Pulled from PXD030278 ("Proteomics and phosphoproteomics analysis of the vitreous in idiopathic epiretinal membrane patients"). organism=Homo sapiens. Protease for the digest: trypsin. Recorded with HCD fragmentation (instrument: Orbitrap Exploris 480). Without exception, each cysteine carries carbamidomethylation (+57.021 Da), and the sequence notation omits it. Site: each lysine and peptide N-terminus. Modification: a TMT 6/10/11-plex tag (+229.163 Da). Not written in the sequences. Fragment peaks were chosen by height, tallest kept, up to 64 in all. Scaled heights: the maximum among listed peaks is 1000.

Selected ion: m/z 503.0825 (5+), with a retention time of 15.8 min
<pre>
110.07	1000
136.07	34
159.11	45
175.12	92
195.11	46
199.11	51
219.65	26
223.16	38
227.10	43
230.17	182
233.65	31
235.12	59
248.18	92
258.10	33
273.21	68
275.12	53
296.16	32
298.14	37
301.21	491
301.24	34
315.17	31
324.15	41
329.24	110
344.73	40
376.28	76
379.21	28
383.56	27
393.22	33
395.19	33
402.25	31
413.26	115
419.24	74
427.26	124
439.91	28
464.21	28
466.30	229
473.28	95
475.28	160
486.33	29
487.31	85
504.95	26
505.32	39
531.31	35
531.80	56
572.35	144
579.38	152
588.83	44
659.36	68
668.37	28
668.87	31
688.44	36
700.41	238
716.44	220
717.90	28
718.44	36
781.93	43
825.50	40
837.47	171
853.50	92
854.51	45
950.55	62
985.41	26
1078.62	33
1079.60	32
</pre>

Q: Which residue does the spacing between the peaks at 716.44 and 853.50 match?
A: The interval measures 137.06 and matches histidine (H), residue mass 137.06.

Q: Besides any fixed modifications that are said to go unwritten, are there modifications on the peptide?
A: No.

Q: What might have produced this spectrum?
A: VHIHHPPEASVQIHQVAQVR
Reliability: 0.99

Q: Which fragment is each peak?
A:
175.12  y1
402.25  y3
473.28  y4
572.35  y5
700.41  y6
837.47  y7
419.24  y7(2+)
1078.62  y9
668.37  y12(2+)
329.24  b1
466.30  b2
233.65  b2(2+)
579.38  b3
716.44  b4
853.50  b5
427.26  b5(2+)
950.55  b6
588.83  b8(2+)
659.36  y12-H2O(2+)
301.24  a1
688.44  a4
825.50  a5
195.11  int PP
199.11  int PE-CO
227.10  int PE
235.12  int HP
275.12  int HH
298.14  int PEA
315.17  int SVQ
324.15  int PPE
379.21  int QIH
110.07  imm(H)
230.17  tag ion
668.87  y12(2+) isotope

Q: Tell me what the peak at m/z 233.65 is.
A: m/z: 233.65 | Ion: b2(2+) | Description: the first 2 residues (VH), charge 2+

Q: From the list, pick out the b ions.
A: b1, b2, b3, b4, b5, b6 and b8.